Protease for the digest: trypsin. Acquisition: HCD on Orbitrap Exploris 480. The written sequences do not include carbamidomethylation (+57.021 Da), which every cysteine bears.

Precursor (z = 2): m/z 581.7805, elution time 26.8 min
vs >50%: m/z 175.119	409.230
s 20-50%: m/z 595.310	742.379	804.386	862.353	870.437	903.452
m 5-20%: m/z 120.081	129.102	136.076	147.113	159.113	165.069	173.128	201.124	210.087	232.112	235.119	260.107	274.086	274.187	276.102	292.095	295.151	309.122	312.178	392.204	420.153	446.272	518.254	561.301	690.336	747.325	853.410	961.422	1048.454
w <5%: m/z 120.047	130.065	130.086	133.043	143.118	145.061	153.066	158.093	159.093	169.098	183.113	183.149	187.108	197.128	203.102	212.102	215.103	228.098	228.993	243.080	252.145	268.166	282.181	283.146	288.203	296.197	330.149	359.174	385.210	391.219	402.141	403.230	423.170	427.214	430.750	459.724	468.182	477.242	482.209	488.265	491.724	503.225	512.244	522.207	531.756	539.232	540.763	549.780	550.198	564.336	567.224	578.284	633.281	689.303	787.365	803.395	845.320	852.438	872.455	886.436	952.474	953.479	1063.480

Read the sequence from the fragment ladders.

The precursor ion at m/z 581.7805 carries charge 2+, so its neutral mass is 1161.546 Da.

The y ladder begins at 19.018 (water plus a proton) and is read from the C-terminus:
y1 175.119: +156.101 = R
y2 288.203: +113.084 = L/I
y4 446.272: +158.069 = a gap consistent with A + S, or G + T
y5 561.301: +115.029 = D
y6 690.336: +129.035 = E
y7 804.386: +114.050 = N
y8 903.452: +99.066 = V
y9 1063.480: +160.028 = C(+57.02)
Delta (MH+ - last y): 99.07 = V

b series, N-terminal end first, starting from the mass of a proton (1.007):
b2 260.107: +259.100 = a gap consistent with C(+57.02) + V, or M + Q
b3 359.174: +99.067 = V

These singly charged ions give only part of the sequence: VCVNED(158.069 Da)LR. L stands for leucine or isoleucine, which have the same mass.

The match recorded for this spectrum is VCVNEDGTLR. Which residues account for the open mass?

The gap of 158.069 is GT, calculated 158.069.
Total: 1161.545 Da calculated, 1161.546 Da from the precursor.

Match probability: 0.99
What each peak is:
- 133.043: imm. C(cam)
- 158.093: y1-NH3
- 175.119: y1
- 232.112: a2
- 260.107: b2
- 288.203: y2
- 359.174: b3
- 446.272: y4
- 561.301: y5
- 690.336: y6
- 787.365: y7-NH3
- 804.386: y7
- 903.452: y8
- 1063.480: y9